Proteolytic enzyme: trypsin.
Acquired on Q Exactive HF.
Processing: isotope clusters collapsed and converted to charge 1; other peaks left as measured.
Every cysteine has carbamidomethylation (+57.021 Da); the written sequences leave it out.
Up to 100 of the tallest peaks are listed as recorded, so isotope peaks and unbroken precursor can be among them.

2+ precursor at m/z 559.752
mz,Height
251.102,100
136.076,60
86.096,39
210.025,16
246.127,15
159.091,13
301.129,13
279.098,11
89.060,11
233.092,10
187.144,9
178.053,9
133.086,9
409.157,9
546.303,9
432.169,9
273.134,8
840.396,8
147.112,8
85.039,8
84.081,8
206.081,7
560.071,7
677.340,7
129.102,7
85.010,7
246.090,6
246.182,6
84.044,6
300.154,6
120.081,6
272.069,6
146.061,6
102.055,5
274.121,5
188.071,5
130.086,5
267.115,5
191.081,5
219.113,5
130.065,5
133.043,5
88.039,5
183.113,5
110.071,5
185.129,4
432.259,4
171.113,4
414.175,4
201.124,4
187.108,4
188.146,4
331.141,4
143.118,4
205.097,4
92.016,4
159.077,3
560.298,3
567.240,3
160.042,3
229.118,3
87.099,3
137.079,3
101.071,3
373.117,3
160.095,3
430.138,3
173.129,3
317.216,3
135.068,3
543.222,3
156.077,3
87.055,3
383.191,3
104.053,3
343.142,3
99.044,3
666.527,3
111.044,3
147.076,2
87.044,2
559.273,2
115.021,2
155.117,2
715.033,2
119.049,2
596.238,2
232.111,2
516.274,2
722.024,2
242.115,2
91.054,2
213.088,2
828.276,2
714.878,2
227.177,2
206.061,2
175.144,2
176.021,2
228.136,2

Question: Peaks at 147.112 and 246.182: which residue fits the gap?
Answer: For a gap of 99.070, the match is valine (V), with residue mass 99.068.

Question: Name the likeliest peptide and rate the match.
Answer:
1. DYYMNWVK 99%

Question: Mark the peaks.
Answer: 84.08: immonium K-NH3, 87.06: immonium N, 88.04: a1, 104.05: immonium M, 129.10: y1-H2O, 130.09: y1-NH3, 136.08: immonium Y, 137.08: immonium Y M+1, 147.11: y1, 159.09: immonium W, 160.10: immonium W M+1, 246.18: y2, 251.10: a2, 279.10: b2, 432.17: int(MNW), 432.26: y3, 546.30: y4, 677.34: y5, 840.40: y6

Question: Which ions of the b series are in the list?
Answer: b2.